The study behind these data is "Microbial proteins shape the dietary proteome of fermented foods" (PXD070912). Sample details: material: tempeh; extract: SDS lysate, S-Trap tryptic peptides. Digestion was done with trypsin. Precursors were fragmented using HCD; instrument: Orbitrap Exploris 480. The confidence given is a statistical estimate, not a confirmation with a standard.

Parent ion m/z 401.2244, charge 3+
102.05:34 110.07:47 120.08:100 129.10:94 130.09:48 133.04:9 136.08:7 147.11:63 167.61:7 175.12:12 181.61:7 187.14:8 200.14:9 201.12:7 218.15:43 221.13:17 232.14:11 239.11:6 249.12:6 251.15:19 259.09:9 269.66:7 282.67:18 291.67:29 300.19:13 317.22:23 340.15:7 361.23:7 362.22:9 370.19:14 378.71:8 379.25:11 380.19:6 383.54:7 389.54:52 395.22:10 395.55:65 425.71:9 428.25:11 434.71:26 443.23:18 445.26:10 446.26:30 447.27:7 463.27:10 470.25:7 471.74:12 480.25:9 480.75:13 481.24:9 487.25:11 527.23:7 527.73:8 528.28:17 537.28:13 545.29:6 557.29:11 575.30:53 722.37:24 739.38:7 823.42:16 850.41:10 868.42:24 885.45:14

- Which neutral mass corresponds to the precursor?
  First m/z − 1.00728, then × 3: 1200.651 Da.

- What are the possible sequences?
  KLHTFEEVAK
Match probability: 0.99
Could also be: nothing close

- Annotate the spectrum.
  147.11 -> y1 | 218.15 -> y2 | 317.22 -> y3 | 446.26 -> y4 | 575.30 -> y5 | 722.37 -> y6 | 823.42 -> y7 | 480.75 -> y8++ | 537.28 -> y9++ | 379.25 -> b3 | 378.71 -> b6++ | 885.45 -> b7 | 443.23 -> b7++ | 528.28 -> b9++ | 129.10 -> y1-H2O | 130.09 -> y1-NH3 | 200.14 -> y2-H2O | 201.12 -> y2-NH3 | 300.19 -> y3-NH3 | 428.25 -> y4-H2O | 557.29 -> y5-H2O | 471.74 -> y8-H2O++ | 361.23 -> b3-H2O | 362.22 -> b3-NH3 | 181.61 -> b3-NH3++ | 232.14 -> b4-NH3++ | 739.38 -> b6-NH3 | 370.19 -> b6-NH3++ | 868.42 -> b7-NH3 | 434.71 -> b7-NH3++ | 395.22 -> p-H2O+++ | 395.55 -> p-NH3+++ | 221.13 -> internal TF-CO | 239.11 -> internal HT | 249.12 -> internal TF | 251.15 -> internal LH | 259.09 -> internal EE | 102.05 -> imm E | 110.07 -> imm H | 120.08 -> imm F

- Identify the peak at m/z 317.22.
  The peak at m/z 317.22 is the ion y3, which here means the last 3 residues (VAK), charge 1+.